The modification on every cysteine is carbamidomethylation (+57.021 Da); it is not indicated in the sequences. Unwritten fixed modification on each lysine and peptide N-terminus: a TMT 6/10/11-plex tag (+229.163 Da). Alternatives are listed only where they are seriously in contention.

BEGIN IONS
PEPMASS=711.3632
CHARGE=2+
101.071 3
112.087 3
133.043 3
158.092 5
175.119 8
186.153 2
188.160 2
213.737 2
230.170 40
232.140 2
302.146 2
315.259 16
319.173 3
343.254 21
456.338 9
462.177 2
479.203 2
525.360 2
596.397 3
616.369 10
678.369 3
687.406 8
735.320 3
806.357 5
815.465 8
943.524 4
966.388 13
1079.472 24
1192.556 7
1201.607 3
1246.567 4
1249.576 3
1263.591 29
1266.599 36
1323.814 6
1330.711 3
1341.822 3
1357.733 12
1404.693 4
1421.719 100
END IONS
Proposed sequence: IICAQQCSGR [0.99]
Mass error: +0.0 ppm
Residues whose order the peaks leave open: none
Fragment matches: 101.071 [immonium Q], 112.087 [immonium R-17], 133.043 [immonium C(cam)], 158.092 [y1-17], 175.119 [y1], 230.170 [tag ion], 232.140 [y2], 302.146 [y3-17], 315.259 [a1], 319.173 [y3], 343.254 [b1], 456.338 [b2], 462.177 [y4-17], 479.203 [y4], 616.369 [b3], 687.406 [b4], 735.320 [y6], 806.357 [y7], 815.465 [b5], 943.524 [b6], 966.388 [y8], 1079.472 [y9], 1421.719 [p]

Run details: Taxonomy: Homo sapiens. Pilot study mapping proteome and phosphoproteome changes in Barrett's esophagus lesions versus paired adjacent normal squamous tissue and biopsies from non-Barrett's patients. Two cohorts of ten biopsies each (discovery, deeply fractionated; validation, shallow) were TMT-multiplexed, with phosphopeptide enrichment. Recorded for this sample: material: esophageal biopsy; multiplexed: Barrett's esophagus, paired adjacent normal and non-Barrett's control biopsies. Protein digestion was performed with trypsin. MS/MS acquired on Q Exactive HF-X. Charge deconvolution was applied to those fragments whose charge was readable.